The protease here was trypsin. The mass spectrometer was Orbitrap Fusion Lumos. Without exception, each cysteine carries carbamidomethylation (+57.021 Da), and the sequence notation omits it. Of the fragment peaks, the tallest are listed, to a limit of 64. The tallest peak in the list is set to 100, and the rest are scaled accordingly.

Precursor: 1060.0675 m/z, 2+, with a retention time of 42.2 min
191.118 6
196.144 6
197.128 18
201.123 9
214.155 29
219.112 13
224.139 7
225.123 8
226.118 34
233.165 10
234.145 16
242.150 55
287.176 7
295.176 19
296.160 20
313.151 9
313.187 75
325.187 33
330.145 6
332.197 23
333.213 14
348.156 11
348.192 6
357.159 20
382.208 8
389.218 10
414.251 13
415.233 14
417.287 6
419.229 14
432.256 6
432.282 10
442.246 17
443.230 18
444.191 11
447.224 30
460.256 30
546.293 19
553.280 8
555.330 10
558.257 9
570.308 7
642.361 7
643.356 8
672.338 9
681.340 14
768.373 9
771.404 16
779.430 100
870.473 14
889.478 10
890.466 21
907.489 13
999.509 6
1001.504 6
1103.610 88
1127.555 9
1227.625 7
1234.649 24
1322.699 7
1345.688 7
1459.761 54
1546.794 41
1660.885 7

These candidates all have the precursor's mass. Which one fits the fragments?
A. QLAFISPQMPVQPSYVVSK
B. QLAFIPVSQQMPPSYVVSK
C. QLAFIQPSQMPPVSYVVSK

Choice A (QLAFISPQMPVQPSYVVSK). Matched b and y fragment ions: 12 for A, 8 for B and 8 for C.

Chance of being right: 0.99
What each peak is: 779.43 -> y7 | 1103.61 -> y10 | 313.19 -> b3 | 242.15 -> b2 | 1459.76 -> y13 | 1546.79 -> y14 | 226.12 -> internal PQ | 325.19 -> internal PVQ | 460.26 -> b4 | 447.22 -> internal PSYV | 214.16 -> a2 | 1234.65 -> y11 | 332.20 -> internal LAF | 890.47 -> y8-NH3 | 357.16 -> internal PQM | 296.16 -> b3-NH3 | 546.29 -> internal PSYVV | 295.18 -> b3-H2O | 443.23 -> b4-NH3 | 197.13 -> internal PV | 442.25 -> b4-H2O | 234.15 -> y2 | 333.21 -> y3 | 681.34 -> internal PQMPVQ | 419.23 -> internal AFIS | 219.11 -> internal AF | 907.49 -> y8 | 348.16 -> internal PSY | 444.19 -> internal SPQM | 889.48 -> y8-H2O | 432.28 -> y4 | 555.33 -> b5-H2O | 201.12 -> internal IS | 313.15 -> internal SPQ | 672.34 -> internal PVQPSY | 225.12 -> b2-NH3 | 553.28 -> internal PQMPV | 642.36 -> b6-H2O | 224.14 -> b2-H2O | 1345.69 -> y12-NH3 | 1322.70 -> b12-H2O | 348.19 -> internal FIS | 330.15 -> internal PSY-H2O | 191.12 -> internal AF-CO